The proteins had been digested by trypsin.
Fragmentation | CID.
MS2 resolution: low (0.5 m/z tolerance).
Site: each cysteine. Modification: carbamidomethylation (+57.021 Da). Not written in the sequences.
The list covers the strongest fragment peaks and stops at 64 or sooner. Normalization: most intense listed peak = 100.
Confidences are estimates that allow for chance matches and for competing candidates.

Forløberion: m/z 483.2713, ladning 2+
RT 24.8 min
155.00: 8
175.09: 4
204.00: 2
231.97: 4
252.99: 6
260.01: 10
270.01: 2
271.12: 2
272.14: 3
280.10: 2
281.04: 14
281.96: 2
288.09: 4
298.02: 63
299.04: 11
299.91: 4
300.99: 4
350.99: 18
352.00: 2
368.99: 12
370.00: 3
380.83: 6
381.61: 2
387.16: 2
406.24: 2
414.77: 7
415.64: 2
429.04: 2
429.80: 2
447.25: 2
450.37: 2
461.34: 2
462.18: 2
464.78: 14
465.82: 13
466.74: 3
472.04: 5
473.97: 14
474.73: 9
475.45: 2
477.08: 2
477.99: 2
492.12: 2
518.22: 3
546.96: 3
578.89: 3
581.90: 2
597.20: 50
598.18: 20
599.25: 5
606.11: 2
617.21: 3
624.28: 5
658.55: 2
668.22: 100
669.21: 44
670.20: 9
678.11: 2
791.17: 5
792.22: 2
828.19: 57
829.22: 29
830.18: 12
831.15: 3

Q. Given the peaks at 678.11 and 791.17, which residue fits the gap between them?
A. The observed gap, 113.06, agrees with the residue mass of leucine or isoleucine (L/I), 113.08.

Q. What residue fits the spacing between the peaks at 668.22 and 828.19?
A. Taking the difference yields 159.97, in agreement with cysteine (C) with carbamidomethylation, residue mass 160.03.

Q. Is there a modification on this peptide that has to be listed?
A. No reportable modification.

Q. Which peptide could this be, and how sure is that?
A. HCAPIVLR - confident, 99%

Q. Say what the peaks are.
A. 175.09 y1; 288.09 y2; 387.16 y3; 597.20 y5; 668.22 y6; 828.19 y7; 298.02 b2; 368.99 b3; 678.11 b6; 791.17 b7; 350.99 b3-H2O; 473.97 precursor-H2O 2+; 352.00 b3-H2O M+1; 598.18 y5 M+1; 669.21 y6 M+1; 792.22 b7 M+1; 829.22 y7 M+1

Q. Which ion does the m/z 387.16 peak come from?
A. m/z: 387.16 | Ion: y3 | Description: the last 3 residues (VLR), charge 1+

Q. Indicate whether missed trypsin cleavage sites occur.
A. There are none.

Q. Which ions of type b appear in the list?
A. b2, b3, b6 and b7.

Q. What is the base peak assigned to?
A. The annotation at m/z 668.22 is y6, which stands for the last 6 residues (APIVLR), charge 1+.